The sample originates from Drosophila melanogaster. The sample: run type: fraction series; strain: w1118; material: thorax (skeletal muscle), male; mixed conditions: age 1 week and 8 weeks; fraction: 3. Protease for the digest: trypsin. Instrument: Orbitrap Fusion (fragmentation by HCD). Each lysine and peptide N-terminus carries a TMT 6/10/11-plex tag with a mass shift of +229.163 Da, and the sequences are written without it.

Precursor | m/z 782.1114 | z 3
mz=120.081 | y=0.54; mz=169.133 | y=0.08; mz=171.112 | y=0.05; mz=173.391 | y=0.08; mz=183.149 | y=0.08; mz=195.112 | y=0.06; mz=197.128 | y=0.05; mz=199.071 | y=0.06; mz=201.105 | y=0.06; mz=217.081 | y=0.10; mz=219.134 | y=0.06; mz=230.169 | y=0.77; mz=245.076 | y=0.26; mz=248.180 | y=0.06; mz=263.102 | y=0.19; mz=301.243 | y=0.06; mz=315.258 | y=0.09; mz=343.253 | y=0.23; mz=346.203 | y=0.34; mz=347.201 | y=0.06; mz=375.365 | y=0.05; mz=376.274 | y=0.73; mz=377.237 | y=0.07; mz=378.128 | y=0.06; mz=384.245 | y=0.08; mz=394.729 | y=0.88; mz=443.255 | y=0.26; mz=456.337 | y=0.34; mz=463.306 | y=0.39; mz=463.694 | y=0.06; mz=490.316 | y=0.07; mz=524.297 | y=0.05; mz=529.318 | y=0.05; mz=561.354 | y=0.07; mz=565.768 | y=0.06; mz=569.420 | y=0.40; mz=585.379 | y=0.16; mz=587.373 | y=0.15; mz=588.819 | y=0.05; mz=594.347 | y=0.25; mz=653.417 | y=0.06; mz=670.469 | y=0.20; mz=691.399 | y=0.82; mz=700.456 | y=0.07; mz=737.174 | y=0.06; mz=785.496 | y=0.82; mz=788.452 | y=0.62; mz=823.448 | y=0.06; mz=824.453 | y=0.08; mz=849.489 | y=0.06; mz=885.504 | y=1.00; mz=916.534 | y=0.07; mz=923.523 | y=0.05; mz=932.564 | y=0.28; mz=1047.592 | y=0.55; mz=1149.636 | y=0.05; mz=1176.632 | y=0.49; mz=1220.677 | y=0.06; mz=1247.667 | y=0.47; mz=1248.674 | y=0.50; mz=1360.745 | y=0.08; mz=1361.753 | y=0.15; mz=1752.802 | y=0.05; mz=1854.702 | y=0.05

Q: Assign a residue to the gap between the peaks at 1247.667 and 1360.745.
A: The gap equals 113.078 and corresponds to leucine or isoleucine (L/I), which has a residue mass of 113.084.

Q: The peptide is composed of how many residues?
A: Length: 17 residues.

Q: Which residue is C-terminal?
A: Lysine [K].

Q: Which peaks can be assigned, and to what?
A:
* 376.274 = y1 +K
* 463.306 = y2 +S
* 594.347 = y3 +M
* 691.399 = y4 +P
* 346.203 = y4^2
* 788.452 = y5 +P
* 394.729 = y5^2
* 885.504 = y6 +P
* 443.255 = y6^2
* 343.253 = b1 +L
* 456.337 = b2 +L
* 569.420 = b3 +L
* 670.469 = b4 +T
* 785.496 = b5 +D
* 932.564 = b6 +F
* 1047.592 = b7 +D
* 1176.632 = b8 +E
* 1247.667 = b9 +A
* 1360.745 = b10 +I
* 315.258 = a1
* 169.133 = internal VP-28
* 195.112 = internal PP
* 197.128 = internal VP
* 199.071 = internal TD-18
* 217.081 = internal TD
* 245.076 = internal DE
* 263.102 = internal DF
* 378.128 = internal DFD
* 120.081 = imm. F
* 230.169 = intact tag
* 1248.674 = b9 13C

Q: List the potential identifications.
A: LLLTDFDEAIVPPPMSK
Match probability: 0.99

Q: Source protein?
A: Elongator complex protein 1 (Elp1, Q9VGK7), residues 379 to 395; number of other genes with the same peptide: 1.

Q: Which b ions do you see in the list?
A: b1, b2, b3, b4, b5, b6, b7, b8, b9 and b10.

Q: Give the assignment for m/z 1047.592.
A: The signal at m/z 1047.592 corresponds to b7, namely the first 7 residues (LLLTDFD), charge 1+.

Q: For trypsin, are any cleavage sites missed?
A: The peptide contains none.